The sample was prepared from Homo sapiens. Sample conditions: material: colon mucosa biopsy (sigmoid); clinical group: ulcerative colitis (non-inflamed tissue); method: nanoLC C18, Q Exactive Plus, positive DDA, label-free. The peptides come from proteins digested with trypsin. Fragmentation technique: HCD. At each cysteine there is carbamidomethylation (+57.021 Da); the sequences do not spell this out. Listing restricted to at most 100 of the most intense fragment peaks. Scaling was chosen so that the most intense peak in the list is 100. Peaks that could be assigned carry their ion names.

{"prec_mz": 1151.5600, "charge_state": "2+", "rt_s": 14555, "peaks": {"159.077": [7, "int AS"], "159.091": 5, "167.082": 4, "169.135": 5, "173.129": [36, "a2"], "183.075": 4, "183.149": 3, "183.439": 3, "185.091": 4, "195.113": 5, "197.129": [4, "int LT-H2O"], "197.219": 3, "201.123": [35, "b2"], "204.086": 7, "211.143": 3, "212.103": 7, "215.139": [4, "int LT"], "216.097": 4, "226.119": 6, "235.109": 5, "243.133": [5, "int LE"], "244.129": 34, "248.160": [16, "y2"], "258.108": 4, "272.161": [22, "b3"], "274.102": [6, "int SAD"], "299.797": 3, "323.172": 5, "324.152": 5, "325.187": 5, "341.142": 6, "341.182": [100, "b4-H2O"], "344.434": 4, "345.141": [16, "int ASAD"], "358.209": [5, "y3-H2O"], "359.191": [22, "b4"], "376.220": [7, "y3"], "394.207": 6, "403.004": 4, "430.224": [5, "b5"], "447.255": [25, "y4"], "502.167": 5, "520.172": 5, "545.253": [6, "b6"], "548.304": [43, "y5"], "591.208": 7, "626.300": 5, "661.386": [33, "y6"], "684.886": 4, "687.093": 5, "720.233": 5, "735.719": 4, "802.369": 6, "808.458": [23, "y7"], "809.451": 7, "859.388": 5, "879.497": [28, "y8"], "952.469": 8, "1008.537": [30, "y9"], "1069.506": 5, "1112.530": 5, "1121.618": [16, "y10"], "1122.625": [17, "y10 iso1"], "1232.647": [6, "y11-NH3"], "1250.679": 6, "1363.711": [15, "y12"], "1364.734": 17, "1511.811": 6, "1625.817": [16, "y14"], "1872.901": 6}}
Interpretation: SIASADMDFNQLEAFLTAQTK with an M+1 precursor (90%)
Formula: C100H157N25O35S
Matched intensity: 68%
Bond coverage: 16 of 20
Order taken from the database: S1-I2, D8-F9, N10-Q11, T20-K21